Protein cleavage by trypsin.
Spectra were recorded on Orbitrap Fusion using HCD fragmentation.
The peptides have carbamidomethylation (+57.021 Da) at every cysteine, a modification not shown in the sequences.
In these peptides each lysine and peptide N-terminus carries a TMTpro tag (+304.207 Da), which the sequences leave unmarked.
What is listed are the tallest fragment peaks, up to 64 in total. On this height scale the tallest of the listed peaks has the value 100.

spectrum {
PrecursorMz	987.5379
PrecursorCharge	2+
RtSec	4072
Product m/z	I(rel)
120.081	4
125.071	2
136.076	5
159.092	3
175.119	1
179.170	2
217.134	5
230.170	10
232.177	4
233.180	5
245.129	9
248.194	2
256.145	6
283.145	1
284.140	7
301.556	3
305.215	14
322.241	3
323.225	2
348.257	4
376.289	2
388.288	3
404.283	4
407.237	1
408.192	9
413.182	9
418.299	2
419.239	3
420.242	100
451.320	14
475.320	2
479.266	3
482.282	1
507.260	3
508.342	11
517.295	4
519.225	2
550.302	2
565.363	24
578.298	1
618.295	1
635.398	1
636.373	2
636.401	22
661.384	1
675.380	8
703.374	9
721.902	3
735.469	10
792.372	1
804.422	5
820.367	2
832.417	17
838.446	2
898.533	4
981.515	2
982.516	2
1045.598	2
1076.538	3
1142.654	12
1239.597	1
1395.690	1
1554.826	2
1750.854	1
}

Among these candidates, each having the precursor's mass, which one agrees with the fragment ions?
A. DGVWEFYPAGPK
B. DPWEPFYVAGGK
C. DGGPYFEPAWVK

B, that is, DPWEPFYVAGGK. Count of matched b and y ions: 3 for A, 15 for B and 4 for C.

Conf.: 0.99
Interpreted peaks:
imm(F)	120.081
imm(Y)	136.076
imm(W)	159.092
internal-PF-CO	217.134
internal-PF	245.129
internal-PW-CO	256.145
internal-PW	284.140
whole tag	305.215
internal-PFY	408.192
internal-PWE	413.182
b1	420.242
y1	451.320
internal-PFYV	507.260
y2	508.342
b2	517.295
y3	565.363
internal-PFYVA	578.298
y4	636.401
a3	675.380
b3	703.374
y5	735.469
a4	804.422
internal-PWEPFY	820.367
b4	832.417
y6	898.533
y7	1045.598
b6	1076.538
y8	1142.654
b7	1239.597
y11	1554.826